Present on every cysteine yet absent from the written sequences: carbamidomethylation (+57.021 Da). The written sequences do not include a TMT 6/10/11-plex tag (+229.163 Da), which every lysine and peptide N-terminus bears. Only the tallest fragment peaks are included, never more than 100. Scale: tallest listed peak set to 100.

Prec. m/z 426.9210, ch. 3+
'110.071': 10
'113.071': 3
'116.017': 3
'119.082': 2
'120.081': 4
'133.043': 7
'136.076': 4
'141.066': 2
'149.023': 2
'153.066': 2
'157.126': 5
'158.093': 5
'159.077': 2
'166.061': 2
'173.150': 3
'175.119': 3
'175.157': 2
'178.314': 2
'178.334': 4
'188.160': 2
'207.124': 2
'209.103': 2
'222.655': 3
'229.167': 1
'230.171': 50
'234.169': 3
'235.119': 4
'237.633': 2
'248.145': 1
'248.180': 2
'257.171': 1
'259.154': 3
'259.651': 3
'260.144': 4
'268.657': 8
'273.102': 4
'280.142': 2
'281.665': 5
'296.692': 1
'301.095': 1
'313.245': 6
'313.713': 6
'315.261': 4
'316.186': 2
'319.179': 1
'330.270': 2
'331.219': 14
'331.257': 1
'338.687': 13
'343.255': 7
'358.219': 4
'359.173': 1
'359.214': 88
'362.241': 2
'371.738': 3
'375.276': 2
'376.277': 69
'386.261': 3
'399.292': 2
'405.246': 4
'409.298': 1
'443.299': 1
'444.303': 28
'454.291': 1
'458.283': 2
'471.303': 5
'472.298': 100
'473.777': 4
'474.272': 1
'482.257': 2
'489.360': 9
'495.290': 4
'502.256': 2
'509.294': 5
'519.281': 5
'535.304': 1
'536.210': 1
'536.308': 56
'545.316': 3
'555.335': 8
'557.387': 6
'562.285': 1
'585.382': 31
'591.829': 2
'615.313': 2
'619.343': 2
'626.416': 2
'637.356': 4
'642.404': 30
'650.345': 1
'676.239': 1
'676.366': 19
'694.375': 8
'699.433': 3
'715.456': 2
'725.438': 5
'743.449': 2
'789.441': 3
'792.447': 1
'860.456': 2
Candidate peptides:
  EILGTCK [moderate, 75%]
  ELIGTCK [very weak, 20%]
Peak labels under the best match:
- 133.04: C(cam) immonium
- 141.07: internal GT-18
- 159.08: internal GT
- 230.17: intact tag
- 260.14: y2-17^2+
- 268.66: y2^2+
- 319.18: y3^2+
- 331.22: a1
- 338.69: y4-18^2+
- 359.21: b1
- 376.28: y1
- 444.30: a2
- 454.29: b2-18
- 472.30: b2
- 519.28: y2-17
- 536.31: y2
- 557.39: a3
- 585.38: b3
- 619.34: y3-18
- 637.36: y3
- 642.40: b4
- 676.37: y4-18
- 694.38: y4
- 715.46: a5
- 725.44: b5-18
- 743.45: b5

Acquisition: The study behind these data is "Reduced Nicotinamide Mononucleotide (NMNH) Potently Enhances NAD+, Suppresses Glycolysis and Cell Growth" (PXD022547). Taxonomy: Homo sapiens. The study tests whether reduced nicotinamide mononucleotide (NMNH) raises NAD+ and NADH more strongly than NMN and how it affects glycolysis, the TCA cycle and cell growth. Proteomics of human cultured cells treated with NMNH or control used TMT sixplex labelling, so each run holds a mix of conditions, apparently split into HPLC fractions. Conditions of this sample: material: cultured cells. The protein sample was treated with trypsin for digestion. The instrument was Orbitrap Fusion Lumos, and the fragmentation method was HCD.